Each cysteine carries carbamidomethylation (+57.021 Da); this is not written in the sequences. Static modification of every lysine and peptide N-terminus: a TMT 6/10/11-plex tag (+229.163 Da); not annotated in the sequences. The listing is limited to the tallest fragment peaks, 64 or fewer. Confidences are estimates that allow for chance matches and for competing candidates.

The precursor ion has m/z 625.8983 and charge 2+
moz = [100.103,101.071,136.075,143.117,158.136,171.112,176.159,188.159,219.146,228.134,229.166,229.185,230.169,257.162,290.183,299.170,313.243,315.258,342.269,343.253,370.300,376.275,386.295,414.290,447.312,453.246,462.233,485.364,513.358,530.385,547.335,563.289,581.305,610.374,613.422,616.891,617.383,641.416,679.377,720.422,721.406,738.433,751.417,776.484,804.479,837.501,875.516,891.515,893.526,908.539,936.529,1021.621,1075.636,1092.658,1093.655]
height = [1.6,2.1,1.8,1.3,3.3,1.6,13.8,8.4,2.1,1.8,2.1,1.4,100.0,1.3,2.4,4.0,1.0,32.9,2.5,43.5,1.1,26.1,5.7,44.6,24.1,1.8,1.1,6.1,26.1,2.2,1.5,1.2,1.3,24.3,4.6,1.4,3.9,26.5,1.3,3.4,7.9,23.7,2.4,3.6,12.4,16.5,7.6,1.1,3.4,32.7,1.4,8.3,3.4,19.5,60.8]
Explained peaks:
101.071,Q immonium
136.075,Y immonium
143.117,internal-AV-CO
171.112,internal-AV
228.134,internal-VQ
230.169,intact tag
299.170,internal-AVQ
315.258,a1+
343.253,b1+
376.275,y1+
386.295,a2+
414.290,b2+
447.312,y2+
462.233,internal-AVQY
485.364,a3+
513.358,b3+
610.374,y3+
613.422,a4+
616.891,precursor-H2O++
617.383,precursor-NH3++
641.416,b4+
720.422,y4-H2O+
721.406,y4-NH3+
738.433,y4+
776.484,a5+
804.479,b5+
837.501,y5+
875.516,b6+
891.515,y6-NH3+
908.539,y6+
Suggested sequence: IAVQYAK (strong, 95%)
Modifications: only the fixed ones
Formula: C53[13C]8H101N11[15N]2O14
Monoisotopic mass: 1249.7800 Da
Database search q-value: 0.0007
Measured neutral mass: 1249.782 Da
Stretches of unproven order: none

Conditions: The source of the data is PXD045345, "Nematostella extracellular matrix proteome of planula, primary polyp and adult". Species sampled: Nematostella vectensis. Recorded for this sample: material: decellularized mesoglea (extracellular matrix). Protease used: trypsin. Measured on Q Exactive.